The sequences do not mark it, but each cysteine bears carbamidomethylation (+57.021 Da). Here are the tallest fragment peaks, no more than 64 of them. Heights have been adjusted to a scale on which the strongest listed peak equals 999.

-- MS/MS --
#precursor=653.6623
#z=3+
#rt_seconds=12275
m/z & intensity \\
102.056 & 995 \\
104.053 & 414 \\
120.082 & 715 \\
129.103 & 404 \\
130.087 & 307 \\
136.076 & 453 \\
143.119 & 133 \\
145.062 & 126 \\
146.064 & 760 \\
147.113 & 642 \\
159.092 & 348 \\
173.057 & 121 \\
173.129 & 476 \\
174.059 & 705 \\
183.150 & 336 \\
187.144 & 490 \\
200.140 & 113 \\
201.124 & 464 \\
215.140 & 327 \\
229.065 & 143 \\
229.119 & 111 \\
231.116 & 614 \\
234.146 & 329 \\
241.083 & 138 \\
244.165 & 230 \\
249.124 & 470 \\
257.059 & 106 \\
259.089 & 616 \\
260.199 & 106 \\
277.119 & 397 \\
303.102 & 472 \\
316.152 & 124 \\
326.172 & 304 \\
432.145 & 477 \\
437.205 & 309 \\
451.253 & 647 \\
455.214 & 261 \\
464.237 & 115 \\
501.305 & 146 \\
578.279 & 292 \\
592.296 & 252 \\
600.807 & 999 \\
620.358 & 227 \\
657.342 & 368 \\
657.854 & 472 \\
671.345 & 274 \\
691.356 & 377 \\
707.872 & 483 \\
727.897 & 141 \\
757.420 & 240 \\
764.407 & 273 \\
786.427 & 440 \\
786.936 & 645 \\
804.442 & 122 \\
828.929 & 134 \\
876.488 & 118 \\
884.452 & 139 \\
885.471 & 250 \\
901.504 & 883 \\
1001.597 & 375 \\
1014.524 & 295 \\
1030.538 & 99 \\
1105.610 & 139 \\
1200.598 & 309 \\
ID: [+42.0106]-MEELTIWEQHTATLSK
Confidence: 0.99
Mods: acetylation on the N-terminus | Calculated mass: 1957.9455 Da | Matched intensity: 44% | Protein's organism: Homo sapiens
Fragment matches:
147.113 → y1
234.146 → y2
620.358 → y6
757.420 → y7
885.471 → y8
1014.524 → y9
1200.598 → y10
600.807 → y10²⁺
657.342 → y11²⁺
707.872 → y12²⁺
764.407 → y13²⁺
828.929 → y14²⁺
174.059 → b1
303.102 → b2
432.145 → b3
129.103 → y1-H2O
130.087 → y1-NH3
501.305 → y5-H2O
592.296 → y10-NH3²⁺
884.452 → y15-H2O²⁺
146.064 → a1
102.056 → imm. E
104.053 → imm. M
159.092 → imm. W

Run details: Sample organism: Homo sapiens. Proteolysis was carried out with trypsin. Fragmentation technique: HCD.